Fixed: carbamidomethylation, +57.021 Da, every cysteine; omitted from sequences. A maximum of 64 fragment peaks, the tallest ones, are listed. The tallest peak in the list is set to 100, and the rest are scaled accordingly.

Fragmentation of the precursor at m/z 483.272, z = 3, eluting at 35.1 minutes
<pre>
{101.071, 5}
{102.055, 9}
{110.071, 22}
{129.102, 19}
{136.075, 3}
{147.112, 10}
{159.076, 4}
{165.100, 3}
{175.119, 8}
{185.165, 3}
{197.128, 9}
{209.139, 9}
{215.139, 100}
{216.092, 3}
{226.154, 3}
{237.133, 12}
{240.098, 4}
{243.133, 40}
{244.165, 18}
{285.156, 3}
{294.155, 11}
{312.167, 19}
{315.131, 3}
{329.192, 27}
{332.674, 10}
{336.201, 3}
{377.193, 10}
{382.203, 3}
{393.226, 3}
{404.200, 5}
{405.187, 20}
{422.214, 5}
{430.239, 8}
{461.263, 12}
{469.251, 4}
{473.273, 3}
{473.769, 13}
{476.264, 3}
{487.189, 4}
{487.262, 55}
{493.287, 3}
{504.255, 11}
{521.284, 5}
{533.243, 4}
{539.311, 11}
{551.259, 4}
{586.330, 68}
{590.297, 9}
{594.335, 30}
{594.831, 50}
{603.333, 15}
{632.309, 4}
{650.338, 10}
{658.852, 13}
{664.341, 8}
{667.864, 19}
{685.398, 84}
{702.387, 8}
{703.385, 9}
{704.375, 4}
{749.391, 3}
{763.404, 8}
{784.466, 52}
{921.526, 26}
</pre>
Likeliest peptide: LEQGVHVVVGTPGR, 0.99
Modifications: none | Theoretical neutral mass: 1446.7943 Da | Matched intensity: 79% | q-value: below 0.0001 | Precursor neutral mass: 1446.794 Da
Peak identities: 101.071 Imm-Q; 102.055 Imm-E; 110.071 Imm-H; 159.076 internal-GT; 165.100 y3^2+; 175.119 y1; 209.139 internal-VH-CO; 215.139 a2; 237.133 internal-VH; 243.133 b2; 285.156 y6-NH3^2+; 294.155 internal-GVH; 312.167 y3-NH3; 315.131 internal-EQG; 329.192 y3; 332.674 b6^2+; 336.201 internal-VHV; 382.203 b7^2+; 393.226 internal-GVHV; 422.214 internal-QGVH; 430.239 y4; 461.263 y9^2+; 469.251 y5-H2O; 487.262 y5; 539.311 y11^2+; 586.330 y6; 594.335 y12-H2O^2+; 594.831 y12-NH3^2+; 603.333 y12^2+; 658.852 y13-H2O^2+; 664.341 b6; 667.864 y13^2+; 685.398 y7; 763.404 b7; 784.466 y8; 921.526 y9

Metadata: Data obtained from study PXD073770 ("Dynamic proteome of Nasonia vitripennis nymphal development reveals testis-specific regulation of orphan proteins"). The sample comes from Nasonia vitripennis. Enzyme: trypsin. Analysis was carried out on Q Exactive HF.